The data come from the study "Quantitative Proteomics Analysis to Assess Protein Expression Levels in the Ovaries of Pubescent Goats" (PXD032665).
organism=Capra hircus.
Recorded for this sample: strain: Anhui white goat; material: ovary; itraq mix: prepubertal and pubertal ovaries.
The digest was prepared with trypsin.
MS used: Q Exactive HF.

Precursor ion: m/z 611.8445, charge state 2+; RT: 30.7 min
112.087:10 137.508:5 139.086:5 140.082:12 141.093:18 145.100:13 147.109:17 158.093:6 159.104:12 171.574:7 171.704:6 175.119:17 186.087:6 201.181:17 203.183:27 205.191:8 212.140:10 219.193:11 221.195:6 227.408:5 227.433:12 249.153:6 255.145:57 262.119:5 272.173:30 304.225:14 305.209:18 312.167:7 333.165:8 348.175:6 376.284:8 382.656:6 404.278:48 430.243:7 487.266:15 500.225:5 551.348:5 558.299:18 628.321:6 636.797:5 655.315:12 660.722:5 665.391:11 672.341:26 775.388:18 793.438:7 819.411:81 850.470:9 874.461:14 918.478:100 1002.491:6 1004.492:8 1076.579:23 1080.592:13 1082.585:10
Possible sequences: {"(+304.21)-VFNAGGTPR": "almost certain, 99%"}
Modifications: an iTRAQ 8-plex tag on the N-terminus
Formula: C47[13C]7H87N16[15N]O15
Monoisotopic mass: 1221.6773 Da
Matched intensity: 45%
Bonds covered: 8 of 8
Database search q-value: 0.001
Neutral mass: 1221.674 Da
Order not fixed by the main ion series: none
Ions assigned: 112.087 is immonium R-NH3, 158.093 is y1-NH3+, 175.119 is y1+, 186.087 is NA internal, 255.145 is y2-NH3+, 262.119 is FN internal, 272.173 is y2+, 376.284 is a1+, 404.278 is b1+, 430.243 is y4+, 487.266 is y5+, 551.348 is b2+, 558.299 is y6+, 655.315 is y7-NH3+, 665.391 is b3+, 672.341 is y7+, 793.438 is b5+, 819.411 is y8+, 850.470 is b6+